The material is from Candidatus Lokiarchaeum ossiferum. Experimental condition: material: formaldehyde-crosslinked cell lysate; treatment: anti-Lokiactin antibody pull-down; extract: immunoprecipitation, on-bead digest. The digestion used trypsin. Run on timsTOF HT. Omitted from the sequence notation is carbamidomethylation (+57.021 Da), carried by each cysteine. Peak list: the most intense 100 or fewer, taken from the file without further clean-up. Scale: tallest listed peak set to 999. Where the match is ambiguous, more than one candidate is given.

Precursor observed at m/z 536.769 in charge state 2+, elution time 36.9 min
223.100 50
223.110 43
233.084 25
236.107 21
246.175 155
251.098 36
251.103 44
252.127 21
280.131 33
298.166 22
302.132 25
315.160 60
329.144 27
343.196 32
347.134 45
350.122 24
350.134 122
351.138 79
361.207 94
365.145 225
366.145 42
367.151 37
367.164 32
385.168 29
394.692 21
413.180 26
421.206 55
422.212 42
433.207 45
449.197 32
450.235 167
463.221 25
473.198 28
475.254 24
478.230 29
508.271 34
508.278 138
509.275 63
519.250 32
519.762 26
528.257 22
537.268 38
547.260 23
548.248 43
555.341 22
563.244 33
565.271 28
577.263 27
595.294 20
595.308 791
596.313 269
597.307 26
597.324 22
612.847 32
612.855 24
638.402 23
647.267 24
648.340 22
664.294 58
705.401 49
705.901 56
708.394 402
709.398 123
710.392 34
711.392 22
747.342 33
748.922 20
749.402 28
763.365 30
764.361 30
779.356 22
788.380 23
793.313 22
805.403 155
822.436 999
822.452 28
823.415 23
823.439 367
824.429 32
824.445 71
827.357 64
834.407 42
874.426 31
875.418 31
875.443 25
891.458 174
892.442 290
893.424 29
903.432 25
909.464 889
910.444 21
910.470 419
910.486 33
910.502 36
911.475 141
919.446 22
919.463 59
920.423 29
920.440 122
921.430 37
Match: YSNISFDVK
Certainty: confident
Also possible: nothing close
Theoretical neutral mass: 1071.5237 Da
Bond coverage: 7 of 8
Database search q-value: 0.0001
Species: Candidatus Lokiarchaeum
Measured neutral mass: 1071.523 Da
Peak annotations: a2 (223.110), b2 (251.103), y3-H2O (343.196), b3-H2O (347.134), internal SFD (350.134), y3 (361.207), b3 (365.145), b3 M+1 (366.145), a4 (450.235), internal ISFD (463.221), b4 (478.230), y4 (508.278), precursor-NH3(2+) (528.257), a5 (537.268), b5-H2O (547.260), b5 (565.271), y5 (595.308), y5 M+1 (596.313), y6 (708.394), y6 M+1 (709.398), y7-NH3 (805.403), y7 (822.436), y7 M+1 (823.439), y7 M+2 (824.445), b7 (827.357), y8-H2O (891.458), y8-NH3 (892.442), y8 (909.464), y8 M+1 (910.470), y8 M+2 (911.475)